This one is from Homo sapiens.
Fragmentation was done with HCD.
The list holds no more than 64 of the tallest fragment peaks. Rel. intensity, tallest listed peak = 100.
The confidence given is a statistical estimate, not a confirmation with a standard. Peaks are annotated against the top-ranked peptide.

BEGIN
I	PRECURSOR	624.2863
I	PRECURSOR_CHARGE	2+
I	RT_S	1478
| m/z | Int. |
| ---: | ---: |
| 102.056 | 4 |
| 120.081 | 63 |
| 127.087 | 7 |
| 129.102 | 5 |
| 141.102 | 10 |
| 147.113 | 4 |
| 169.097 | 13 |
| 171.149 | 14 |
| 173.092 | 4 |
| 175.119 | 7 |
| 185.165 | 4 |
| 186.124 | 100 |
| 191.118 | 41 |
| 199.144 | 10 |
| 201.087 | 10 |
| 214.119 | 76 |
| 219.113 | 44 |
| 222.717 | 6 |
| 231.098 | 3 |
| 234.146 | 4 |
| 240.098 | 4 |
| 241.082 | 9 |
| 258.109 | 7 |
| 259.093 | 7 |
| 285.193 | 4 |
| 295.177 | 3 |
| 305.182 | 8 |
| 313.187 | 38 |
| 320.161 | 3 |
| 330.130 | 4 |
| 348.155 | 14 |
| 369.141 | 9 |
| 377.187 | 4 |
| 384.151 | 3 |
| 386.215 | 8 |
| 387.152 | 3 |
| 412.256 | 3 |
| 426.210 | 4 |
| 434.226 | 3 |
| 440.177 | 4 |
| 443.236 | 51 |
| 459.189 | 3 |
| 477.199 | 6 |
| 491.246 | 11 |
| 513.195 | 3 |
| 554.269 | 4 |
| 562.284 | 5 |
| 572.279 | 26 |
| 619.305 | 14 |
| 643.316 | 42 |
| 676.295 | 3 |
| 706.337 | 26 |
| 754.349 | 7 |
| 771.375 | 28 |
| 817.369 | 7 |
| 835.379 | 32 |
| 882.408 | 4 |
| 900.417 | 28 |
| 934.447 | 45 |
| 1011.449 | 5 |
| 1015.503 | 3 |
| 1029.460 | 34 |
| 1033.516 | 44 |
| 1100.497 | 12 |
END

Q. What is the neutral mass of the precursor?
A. That works out to 1246.558 Da: (m/z − 1.00728) × 2.

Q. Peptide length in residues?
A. Number of residues: 11.

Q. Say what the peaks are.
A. y1 = 175.119, y3 = 386.215, y4 = 443.236, y5 = 572.279, y6 = 643.316, y7 = 771.375, y8 = 900.417, y9 = 1029.460, y10 = 1100.497, b2 = 219.113, b3 = 348.155, b4 = 477.199, b6 = 676.295, y4-17 = 426.210, y5-18 = 554.269, y7-17 = 754.349, y7-18^2 = 377.187, y8-18 = 882.408, y9-18 = 1011.449, b4-18 = 459.189, a2 = 191.118, a3 = 320.161, int(AE-28) = 173.092, int(AE) = 201.087, int(EE-28) = 231.098, int(EQ-18) = 240.098, int(EE-18) = 241.082, int(EQ) = 258.109, int(EE) = 259.093, int(AEE) = 330.130, int(EEQ-18) = 369.141, int(EEQ) = 387.152, imm E = 102.056, imm F = 120.081

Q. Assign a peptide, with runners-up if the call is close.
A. FAEEQAEGPNR (confident, 99%)

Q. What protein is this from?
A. Lysophospholipid acyltransferase LPCAT4 (LPCAT4, Q643R3), residues 416 to 426.

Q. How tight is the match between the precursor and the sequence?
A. Calculated m/z: 624.2862; error: +0.2 ppm.

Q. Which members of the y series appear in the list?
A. y1, y3, y4, y5, y6, y7, y8, y9 and y10.

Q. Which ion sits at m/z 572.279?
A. m/z 572.279 corresponds to y5, i.e. the last 5 residues (EGPNR), charge 1+.